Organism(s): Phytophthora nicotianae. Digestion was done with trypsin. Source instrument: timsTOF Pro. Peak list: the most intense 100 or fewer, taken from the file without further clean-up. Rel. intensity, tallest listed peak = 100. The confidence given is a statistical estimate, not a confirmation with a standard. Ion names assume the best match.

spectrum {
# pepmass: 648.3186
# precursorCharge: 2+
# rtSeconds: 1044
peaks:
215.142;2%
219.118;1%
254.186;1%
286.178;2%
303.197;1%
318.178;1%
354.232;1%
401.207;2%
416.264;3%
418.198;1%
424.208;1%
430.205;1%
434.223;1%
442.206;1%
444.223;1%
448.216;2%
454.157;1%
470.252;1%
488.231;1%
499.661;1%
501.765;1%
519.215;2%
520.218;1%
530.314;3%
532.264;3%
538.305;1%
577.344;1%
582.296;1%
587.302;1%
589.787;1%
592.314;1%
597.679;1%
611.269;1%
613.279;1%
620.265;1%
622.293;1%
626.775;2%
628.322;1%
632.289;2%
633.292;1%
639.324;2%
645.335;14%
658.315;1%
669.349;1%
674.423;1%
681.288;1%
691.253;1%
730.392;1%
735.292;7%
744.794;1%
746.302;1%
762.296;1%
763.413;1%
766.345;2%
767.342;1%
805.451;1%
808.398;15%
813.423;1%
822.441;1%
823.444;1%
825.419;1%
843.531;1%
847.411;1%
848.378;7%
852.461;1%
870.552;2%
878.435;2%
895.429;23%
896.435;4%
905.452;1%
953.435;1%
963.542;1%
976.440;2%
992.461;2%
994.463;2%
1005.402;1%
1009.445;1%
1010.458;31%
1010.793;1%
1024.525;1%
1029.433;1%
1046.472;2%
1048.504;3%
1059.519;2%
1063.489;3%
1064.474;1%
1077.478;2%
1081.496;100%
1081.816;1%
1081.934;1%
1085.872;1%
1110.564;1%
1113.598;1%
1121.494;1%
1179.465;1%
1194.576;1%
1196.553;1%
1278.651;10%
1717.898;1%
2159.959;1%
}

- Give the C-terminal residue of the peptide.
  Arginine, symbol R.

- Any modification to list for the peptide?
  No reportable modification.

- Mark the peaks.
  416.264 -> y3 +LQR, 530.314 -> y4 +N, 645.335 -> y5 +D, 808.398 -> y6 +Y, 895.429 -> y7 +S, 448.216 -> y7^2+, 1010.458 -> y8 +D, 1081.496 -> y9 +A, 1194.576 -> y10 +I, 215.142 -> b2 +TI, 286.178 -> b3 +A, 401.207 -> b4 +D, 488.231 -> b5 +S, 992.461 -> y8-H2O, 1063.489 -> y9-H2O, 1064.474 -> y9-NH3, 976.440 -> b9-NH3, 896.435 -> y7 13C

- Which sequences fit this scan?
  TIADSYDNLQR (99%)

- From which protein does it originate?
  Glutathione S-transferase 1 (AM587_10004334, A0A0W8CR83), residues 415 to 425; it is shared, with other genes numbering 4.

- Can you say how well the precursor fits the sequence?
  With a calculated m/z of 648.3149, the error comes to +5.6 ppm.